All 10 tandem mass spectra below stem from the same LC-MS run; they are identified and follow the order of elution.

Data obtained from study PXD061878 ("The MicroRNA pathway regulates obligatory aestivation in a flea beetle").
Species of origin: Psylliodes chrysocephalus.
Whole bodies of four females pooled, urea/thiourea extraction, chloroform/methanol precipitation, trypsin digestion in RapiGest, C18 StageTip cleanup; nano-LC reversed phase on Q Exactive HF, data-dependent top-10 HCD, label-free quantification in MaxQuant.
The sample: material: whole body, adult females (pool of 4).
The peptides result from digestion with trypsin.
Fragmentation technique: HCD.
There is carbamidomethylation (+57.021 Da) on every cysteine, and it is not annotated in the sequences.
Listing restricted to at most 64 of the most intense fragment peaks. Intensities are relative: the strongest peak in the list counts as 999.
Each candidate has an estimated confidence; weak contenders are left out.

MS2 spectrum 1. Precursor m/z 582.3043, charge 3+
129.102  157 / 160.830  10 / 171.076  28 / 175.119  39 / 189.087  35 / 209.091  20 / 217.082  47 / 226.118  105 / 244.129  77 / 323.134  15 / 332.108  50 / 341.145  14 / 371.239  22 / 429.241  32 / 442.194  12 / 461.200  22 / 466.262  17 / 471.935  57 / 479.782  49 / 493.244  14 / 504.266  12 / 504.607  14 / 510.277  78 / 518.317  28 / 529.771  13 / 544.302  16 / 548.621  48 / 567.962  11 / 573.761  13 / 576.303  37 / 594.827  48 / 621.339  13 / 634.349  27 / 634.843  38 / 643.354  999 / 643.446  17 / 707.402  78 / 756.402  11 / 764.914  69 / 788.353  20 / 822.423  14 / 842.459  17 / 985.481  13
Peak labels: y1 = 175.119, a2 = 189.087, b2 = 217.082, int DK = 244.129, b3 = 332.108, y3 = 371.239, b4-18 = 442.194, y12^3+ = 471.935, y8^2+ = 479.782, y13^3+ = 510.277, y9^2+ = 544.302, y14^3+ = 548.621, p-18^3+ = 576.303, y10^2+ = 594.827, y11-18^2+ = 634.349, y11-17^2+ = 634.843, y11^2+ = 643.354, y12^2+ = 707.402, y13-17^2+ = 756.402, y13^2+ = 764.914, y14^2+ = 822.423, y7-17 = 842.459
First choice: TDDKPTEVGFQRPVR
Chance of being right: 99%
Calculated mass: 1743.8904 Da | Error: +0.4 ppm | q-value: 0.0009 | Protein: ATP synthase subunit b (PSYICH_LOCUS5346, A0A9P0CQM4)

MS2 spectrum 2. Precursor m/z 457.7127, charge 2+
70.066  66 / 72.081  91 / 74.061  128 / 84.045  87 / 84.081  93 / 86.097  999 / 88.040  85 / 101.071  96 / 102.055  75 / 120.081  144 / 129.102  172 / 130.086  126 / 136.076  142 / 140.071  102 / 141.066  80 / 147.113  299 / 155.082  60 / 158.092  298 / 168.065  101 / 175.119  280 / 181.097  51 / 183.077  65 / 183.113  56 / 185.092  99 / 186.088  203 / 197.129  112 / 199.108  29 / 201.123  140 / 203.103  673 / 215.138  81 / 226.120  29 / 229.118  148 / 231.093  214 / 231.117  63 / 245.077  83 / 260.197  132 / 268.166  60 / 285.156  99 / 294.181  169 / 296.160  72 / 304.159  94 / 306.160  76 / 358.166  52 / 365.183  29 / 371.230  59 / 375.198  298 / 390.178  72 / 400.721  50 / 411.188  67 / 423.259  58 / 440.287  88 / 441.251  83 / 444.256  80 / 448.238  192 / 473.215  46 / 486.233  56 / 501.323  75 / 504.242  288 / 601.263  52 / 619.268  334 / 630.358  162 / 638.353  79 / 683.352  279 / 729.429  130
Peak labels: a1 = 84.045, L/I immonium = 86.097, D immonium = 88.040, Q immonium = 101.071, E immonium = 102.055, a2 = 155.082, y1-17 = 158.092, y1 = 175.119, b2 = 183.077, a3 = 268.166, b3 = 296.160, y2 = 304.159, y3 = 375.198, b4 = 411.188, y4-18 = 486.233, y4 = 504.242, y5-18 = 601.263, y5 = 619.268
First choice: [Gln->pyro-Glu]-QALDEAER
Chance of being right: 99%
Calculated mass: 913.4141 Da | Error: -3.6 ppm | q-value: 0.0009 | Protein: Alpha-actinin, sarcomeric (PSYICH_LOCUS5733, A0A9P0CRR4)

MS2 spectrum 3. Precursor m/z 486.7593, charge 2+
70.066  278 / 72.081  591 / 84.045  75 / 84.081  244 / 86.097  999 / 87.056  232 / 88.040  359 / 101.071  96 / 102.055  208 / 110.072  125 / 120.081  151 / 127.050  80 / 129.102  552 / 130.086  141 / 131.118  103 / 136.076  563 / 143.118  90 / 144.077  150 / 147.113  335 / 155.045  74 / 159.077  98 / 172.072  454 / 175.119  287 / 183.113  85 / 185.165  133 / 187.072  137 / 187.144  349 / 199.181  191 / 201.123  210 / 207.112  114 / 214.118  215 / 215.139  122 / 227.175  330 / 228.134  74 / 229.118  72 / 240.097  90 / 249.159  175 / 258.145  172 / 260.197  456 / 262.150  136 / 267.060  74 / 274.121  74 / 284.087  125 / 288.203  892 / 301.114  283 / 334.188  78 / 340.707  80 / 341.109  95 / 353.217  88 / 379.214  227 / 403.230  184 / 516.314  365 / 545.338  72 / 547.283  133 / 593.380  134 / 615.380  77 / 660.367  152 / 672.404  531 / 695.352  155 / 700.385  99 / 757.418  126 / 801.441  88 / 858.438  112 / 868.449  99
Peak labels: V immonium = 72.081, E-18 immonium = 84.045, L/I immonium = 86.097, a1 = 87.056, D immonium = 88.040, E immonium = 102.055, a2 = 144.077, b2-17 = 155.045, b2 = 172.072, y1 = 175.119, b3-17 = 284.087, y2 = 288.203, b3 = 301.114, b4-17 = 341.109, y3 = 403.230, y4 = 516.314, y5 = 615.380, y6 = 672.404, y7 = 801.441
First choice: NGEGVIDIR
Chance of being right: 99%
Calculated mass: 971.5036 Da | Error: +0.5 ppm | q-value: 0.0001 | Protein: Phenoloxidase-activating factor 2 (PSYICH_LOCUS8850, A0A9P0GAW6)

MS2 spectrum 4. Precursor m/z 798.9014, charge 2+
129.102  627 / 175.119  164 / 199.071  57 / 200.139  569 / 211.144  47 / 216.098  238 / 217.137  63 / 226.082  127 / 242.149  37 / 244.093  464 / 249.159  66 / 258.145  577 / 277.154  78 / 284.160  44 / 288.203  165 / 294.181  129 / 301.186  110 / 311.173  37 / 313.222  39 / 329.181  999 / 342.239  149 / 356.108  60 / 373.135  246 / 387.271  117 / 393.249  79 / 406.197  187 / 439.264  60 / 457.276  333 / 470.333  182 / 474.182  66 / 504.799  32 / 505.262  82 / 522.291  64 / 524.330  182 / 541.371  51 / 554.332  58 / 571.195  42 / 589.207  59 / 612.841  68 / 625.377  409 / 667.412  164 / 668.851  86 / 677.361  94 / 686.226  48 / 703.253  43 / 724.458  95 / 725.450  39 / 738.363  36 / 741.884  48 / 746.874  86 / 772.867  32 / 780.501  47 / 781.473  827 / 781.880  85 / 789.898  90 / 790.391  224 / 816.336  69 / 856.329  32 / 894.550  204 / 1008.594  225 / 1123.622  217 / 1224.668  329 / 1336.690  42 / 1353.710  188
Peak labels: y1 = 175.119, a2 = 216.098, b2-18 = 226.082, b2 = 244.093, int GVT = 258.145, y2 = 288.203, b3-17 = 356.108, b3 = 373.135, y3 = 387.271, y8-17^2+ = 439.264, b4 = 474.182, y9^2+ = 504.799, y4 = 524.330, b5-18 = 571.195, b5 = 589.207, y11^2+ = 612.841, y5 = 625.377, y12-17^2+ = 668.851, y12^2+ = 677.361, b6-17 = 686.226, b6 = 703.253, y13^2+ = 741.884, y7 = 781.473, p-18^2+ = 789.898, p-17^2+ = 790.391, b7 = 816.336, b8-17 = 856.329, y8 = 894.550, y9 = 1008.594, y10 = 1123.622, y11 = 1224.668, y12-17 = 1336.690, y12 = 1353.710
First choice: NEETDNLGVTHVLR
Chance of being right: 99%
Calculated mass: 1595.7903 Da | Error: -1.3 ppm | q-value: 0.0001 | Protein: Cytochrome b-c1 complex subunit 2, mitochondrial (PSYICH_LOCUS1411, A0A9P0G6Y1)

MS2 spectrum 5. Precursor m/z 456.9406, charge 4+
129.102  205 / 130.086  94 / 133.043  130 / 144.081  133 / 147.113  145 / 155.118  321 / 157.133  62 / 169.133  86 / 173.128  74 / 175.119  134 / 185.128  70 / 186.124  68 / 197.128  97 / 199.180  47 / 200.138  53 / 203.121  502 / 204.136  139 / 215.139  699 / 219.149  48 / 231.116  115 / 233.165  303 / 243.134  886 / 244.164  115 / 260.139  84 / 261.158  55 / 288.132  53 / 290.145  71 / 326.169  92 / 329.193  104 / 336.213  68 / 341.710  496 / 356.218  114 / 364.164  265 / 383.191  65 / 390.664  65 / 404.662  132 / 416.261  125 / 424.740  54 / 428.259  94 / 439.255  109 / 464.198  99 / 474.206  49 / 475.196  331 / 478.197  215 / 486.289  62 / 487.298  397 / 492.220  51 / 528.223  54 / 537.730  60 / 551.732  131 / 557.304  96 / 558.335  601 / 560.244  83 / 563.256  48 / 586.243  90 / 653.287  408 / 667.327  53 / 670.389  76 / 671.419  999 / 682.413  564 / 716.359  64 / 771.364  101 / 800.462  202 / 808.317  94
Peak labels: y1-18 = 129.102, y1-17 = 130.086, C(cam) immonium = 133.043, y1 = 147.113, y2-18 = 186.124, y2 = 204.136, a2 = 260.139, b2 = 288.132, y3 = 364.164, b6^2+ = 404.662, y4-17 = 475.196, b7^2+ = 478.197, y4 = 492.220, b8^2+ = 551.732, y5 = 563.256, b6 = 808.317
First choice: TWHMDHFFCAQCGK
Chance of being right: 99%
Calculated mass: 1823.7331 Da | Error: +0.1 ppm | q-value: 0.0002 | Protein: LIM zinc-binding domain-containing protein (PSYICH_LOCUS10856, A0A9P0GD05)

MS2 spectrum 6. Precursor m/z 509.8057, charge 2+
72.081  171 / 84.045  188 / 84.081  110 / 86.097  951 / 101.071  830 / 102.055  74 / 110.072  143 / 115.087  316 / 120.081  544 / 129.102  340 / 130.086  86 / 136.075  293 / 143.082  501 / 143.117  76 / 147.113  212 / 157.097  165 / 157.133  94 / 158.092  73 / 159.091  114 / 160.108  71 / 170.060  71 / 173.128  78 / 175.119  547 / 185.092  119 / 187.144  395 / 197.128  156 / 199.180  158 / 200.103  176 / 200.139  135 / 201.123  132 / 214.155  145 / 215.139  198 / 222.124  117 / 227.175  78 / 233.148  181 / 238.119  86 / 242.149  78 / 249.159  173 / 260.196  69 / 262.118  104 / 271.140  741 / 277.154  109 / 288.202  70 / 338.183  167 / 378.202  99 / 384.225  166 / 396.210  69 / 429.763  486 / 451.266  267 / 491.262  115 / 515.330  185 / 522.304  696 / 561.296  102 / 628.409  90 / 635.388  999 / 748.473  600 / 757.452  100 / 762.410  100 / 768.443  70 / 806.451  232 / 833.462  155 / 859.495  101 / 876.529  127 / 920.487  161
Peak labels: Q-17 immonium = 84.045, L/I immonium = 86.097, Q immonium = 101.071, a2 = 115.087, Y immonium = 136.075, b2 = 143.082, y1-17 = 158.092, y1 = 175.119, int IL-28 = 199.180, int AQ = 200.103, int QI-28 = 214.155, int IL = 227.175, int QI = 242.149, int IY-28 = 249.159, b3 = 271.140, int IY = 277.154, y2 = 338.183, b4 = 384.225, y3 = 451.266, y4 = 522.304, y5 = 635.388, y6 = 748.473, y7 = 876.529
First choice: AAQILAIYR
Chance of being right: 99%
Calculated mass: 1017.5971 Da | Error: -0.3 ppm | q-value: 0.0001 | Protein: Protein transport protein Sec24C (PSYICH_LOCUS13853, A0A9P0GGX3)

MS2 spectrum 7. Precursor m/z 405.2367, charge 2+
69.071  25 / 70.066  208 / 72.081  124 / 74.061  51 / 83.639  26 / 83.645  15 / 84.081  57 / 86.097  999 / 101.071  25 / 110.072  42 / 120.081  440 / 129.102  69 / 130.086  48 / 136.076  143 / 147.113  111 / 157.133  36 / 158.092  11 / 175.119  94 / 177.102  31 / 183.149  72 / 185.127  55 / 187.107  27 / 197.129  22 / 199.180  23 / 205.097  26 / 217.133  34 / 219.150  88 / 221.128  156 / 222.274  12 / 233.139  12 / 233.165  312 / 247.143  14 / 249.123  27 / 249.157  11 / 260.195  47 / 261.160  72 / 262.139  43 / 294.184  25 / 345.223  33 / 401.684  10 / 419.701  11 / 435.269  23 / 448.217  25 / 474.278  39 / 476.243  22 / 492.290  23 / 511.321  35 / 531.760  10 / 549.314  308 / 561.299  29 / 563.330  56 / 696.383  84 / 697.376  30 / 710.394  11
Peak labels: V immonium = 72.081, L/I immonium = 86.097, F immonium = 120.081, y1-17 = 158.092, y1 = 175.119, int FG-28 = 177.102, int FG = 205.097, int FV-28 = 219.150, a2 = 233.165, int FV = 247.143, b2 = 261.160, y3 = 345.223, y4 = 492.290, y5 = 549.314, y6 = 696.383
First choice: IFGFVAR
Chance of being right: 99%
Calculated mass: 808.4596 Da | Error: -0.9 ppm | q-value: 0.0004 | Protein: Tensin (PSYICH_LOCUS6103, A0A9P0CUZ5)

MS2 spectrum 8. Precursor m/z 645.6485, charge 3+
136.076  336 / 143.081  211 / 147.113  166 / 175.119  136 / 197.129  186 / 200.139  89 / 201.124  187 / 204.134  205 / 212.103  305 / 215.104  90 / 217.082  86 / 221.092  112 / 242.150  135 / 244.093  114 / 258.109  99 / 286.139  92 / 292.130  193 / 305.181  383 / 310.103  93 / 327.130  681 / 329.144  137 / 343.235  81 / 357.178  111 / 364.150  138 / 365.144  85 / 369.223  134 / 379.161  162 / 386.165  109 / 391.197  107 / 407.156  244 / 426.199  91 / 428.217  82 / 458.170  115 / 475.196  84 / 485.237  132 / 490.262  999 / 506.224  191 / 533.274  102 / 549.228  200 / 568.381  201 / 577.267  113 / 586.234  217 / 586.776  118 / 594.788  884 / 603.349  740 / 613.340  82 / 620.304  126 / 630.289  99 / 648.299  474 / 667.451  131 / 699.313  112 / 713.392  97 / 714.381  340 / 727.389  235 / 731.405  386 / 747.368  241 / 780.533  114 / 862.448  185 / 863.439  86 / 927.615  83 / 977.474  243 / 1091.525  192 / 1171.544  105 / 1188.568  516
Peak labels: Y immonium = 136.076, b2 = 143.081, y1 = 147.113, int VP = 197.129, y2 = 204.134, int PN = 212.103, int VD = 215.104, int GY = 221.092, b3 = 242.150, int DAG = 244.093, int AVD = 286.139, int AGY = 292.130, y3 = 305.181, int PND = 327.130, b4 = 357.178, int AGYV = 391.197, int DAGY = 407.156, int VPND = 426.199, b5 = 428.217, int PNDM = 458.170, b6 = 485.237, y5 = 490.262, int PNDMQ = 586.234, y11^2+ = 594.788, y6 = 603.349, a7 = 620.304, b7-18 = 630.289, b7 = 648.299, int PNDMQI = 699.313, y7-18 = 713.392, y7-17 = 714.381, y7 = 731.405, b8 = 747.368, y8 = 862.448, y9 = 977.474, y10 = 1091.525, y11-17 = 1171.544, y11 = 1188.568
First choice: AAVDAGYVPNDMQIGQTGK
Chance of being right: 99%
Calculated mass: 1933.9204 Da | Error: +1.7 ppm | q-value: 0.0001 | Protein: Electron transfer flavoprotein subunit alpha (PSYICH_LOCUS4205, A0A9P0CMN7)

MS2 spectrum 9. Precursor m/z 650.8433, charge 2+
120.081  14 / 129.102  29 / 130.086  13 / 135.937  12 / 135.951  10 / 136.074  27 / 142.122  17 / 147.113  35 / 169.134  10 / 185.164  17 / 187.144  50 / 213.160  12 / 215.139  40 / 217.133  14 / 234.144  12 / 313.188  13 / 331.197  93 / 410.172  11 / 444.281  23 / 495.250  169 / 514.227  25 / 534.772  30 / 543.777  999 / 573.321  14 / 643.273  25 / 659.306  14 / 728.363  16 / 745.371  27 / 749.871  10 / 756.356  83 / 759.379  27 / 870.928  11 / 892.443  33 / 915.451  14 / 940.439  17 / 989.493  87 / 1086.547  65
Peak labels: F immonium = 120.081, y1-18 = 129.102, y1-17 = 130.086, y1 = 147.113, a2 = 187.144, b2 = 215.139, y2 = 234.144, y3-18 = 313.188, y3 = 331.197, y4 = 444.281, y9^2+ = 495.250, int PPFGD = 514.227, y10-18^2+ = 534.772, y10^2+ = 543.777, y5 = 573.321, int PPFGDE = 643.273, int PFGDEL = 659.306, b7 = 728.363, y7 = 745.371, y8 = 892.443, y9 = 989.493, y10 = 1086.547
First choice: LTPPFGDELPSK
Chance of being right: 99%
Calculated mass: 1299.6711 Da | Error: +0.8 ppm | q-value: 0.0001 | Protein: Aconitate hydratase, mitochondrial (PSYICH_LOCUS15597, A0A9P0GMS2)

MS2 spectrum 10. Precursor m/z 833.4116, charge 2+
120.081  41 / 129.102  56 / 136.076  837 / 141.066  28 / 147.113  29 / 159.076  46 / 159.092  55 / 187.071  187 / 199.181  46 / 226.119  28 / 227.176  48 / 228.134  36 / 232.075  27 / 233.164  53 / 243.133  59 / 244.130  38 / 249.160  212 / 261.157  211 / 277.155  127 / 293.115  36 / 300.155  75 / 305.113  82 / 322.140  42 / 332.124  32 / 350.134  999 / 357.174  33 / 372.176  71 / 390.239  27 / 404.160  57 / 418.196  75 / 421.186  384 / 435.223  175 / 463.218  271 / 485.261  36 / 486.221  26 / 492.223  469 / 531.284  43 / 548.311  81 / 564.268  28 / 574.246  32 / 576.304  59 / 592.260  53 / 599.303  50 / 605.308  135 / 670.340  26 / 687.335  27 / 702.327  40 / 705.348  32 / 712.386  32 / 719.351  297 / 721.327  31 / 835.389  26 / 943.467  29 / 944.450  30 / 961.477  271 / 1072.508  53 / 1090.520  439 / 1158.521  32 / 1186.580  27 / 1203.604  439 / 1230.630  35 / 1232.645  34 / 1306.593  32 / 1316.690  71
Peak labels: y1-18 = 129.102, Y immonium = 136.076, y1 = 147.113, a2 = 159.076, b2 = 187.071, int IL-28 = 199.181, int IL = 227.176, int IN = 228.134, int AC = 232.075, int LE = 243.133, y2-17 = 244.130, int YI-28 = 249.160, y2 = 261.157, int YI = 277.155, int EY = 293.115, a3 = 322.140, b3-18 = 332.124, b3 = 350.134, int EIN = 357.174, int LEE = 372.176, int YIL = 390.239, y3-17 = 404.160, y3 = 421.186, a4 = 435.223, b4 = 463.218, int ILEE = 485.261, int EEIN = 486.221, y4 = 492.223, a5 = 548.311, b5 = 576.304, y5 = 605.308, b6-18 = 687.335, y6-17 = 702.327, b6 = 705.348, y6 = 719.351, y8-18 = 943.467, y8-17 = 944.450, y8 = 961.477, y9-18 = 1072.508, y9 = 1090.520, y10-17 = 1186.580, y10 = 1203.604, y11 = 1316.690
First choice: GEYILEEINIACNK
Chance of being right: 99%
Calculated mass: 1664.8080 Da | Error: +0.4 ppm | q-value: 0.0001 | Protein: Serine hydroxymethyltransferase (PSYICH_LOCUS1901, A0A9P0CFD9)